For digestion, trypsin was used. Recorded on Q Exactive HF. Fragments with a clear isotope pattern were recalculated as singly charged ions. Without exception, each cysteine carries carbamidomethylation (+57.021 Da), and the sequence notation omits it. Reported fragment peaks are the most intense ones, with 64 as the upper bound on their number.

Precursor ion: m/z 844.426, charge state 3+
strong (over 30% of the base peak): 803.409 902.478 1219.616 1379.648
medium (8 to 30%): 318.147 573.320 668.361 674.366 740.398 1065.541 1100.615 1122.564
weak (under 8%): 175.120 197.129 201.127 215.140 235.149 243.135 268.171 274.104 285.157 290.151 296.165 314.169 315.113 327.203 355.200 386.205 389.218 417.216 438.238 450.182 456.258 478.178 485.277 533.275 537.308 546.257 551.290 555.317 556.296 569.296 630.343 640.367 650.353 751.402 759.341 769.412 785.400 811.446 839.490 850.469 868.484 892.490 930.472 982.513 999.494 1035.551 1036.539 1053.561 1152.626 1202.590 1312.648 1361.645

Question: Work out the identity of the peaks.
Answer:
y1: 175.120
y5: 573.320
y6: 674.366
y7: 803.409
y8: 902.478
y9: 1065.541
y9^2+: 533.275
y10: 1122.564
y11: 1219.616
y12: 1379.648
b2: 243.135
b3: 314.169
b6: 569.296
b7: 668.361
b8: 769.412
b9: 868.484
b10: 982.513
b11: 1053.561
b12: 1152.626
b13: 1312.648
y5-NH3: 556.296
y7-H2O: 785.400
y11-NH3: 1202.590
y12-H2O: 1361.645
b3-H2O: 296.165
b7-H2O: 650.353
b8-H2O: 751.402
b9-H2O: 850.469
b11-H2O: 1035.551
b11-NH3: 1036.539
a2: 215.140
a7: 640.367
internal VNA: 285.157
internal CPG: 315.113
internal PGY: 318.147
internal PTGV: 355.200
internal TVNA: 386.205
internal PGYV: 417.216
internal CPGY: 478.178
internal PGYVE: 546.257
internal PTGVTV: 555.317

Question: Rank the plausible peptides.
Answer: ELAPTGVTVNAVCPGYVETPMAVR
Conf.: secure

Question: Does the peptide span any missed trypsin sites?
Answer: No.

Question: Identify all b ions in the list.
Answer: b2, b3, b6, b7, b8, b9, b10, b11, b12 and b13.

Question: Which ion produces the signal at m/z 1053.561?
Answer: Assignment for m/z 1053.561: b11, i.e. the first 11 residues (ELAPTGVTVNA), charge 1+.